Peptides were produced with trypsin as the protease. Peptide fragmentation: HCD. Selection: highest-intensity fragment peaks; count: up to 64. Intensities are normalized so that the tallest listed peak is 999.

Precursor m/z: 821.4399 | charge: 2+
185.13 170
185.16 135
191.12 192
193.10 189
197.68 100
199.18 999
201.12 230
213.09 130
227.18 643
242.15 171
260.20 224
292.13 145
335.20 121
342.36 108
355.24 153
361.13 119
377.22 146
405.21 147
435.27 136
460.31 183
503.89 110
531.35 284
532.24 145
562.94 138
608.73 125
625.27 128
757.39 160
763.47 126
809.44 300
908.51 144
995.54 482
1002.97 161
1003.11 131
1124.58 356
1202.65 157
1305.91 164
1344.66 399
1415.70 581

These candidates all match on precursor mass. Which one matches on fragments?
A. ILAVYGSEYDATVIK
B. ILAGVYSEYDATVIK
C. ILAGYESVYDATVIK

C: ILAGYESVYDATVIK.

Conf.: confident
Explained peaks: 199.18 -> a2, 227.18 -> b2, 1415.70 -> y13, 995.54 -> y9, 1344.66 -> y12, 1124.58 -> y10, 809.44 -> y7, 531.35 -> y5, 201.12 -> int. TV, 260.20 -> y2, 460.31 -> y4, 242.15 -> int. LAG, 185.13 -> int. LA, 355.24 -> b4, 405.21 -> int. LAGY, 292.13 -> int. AGY, 908.51 -> y8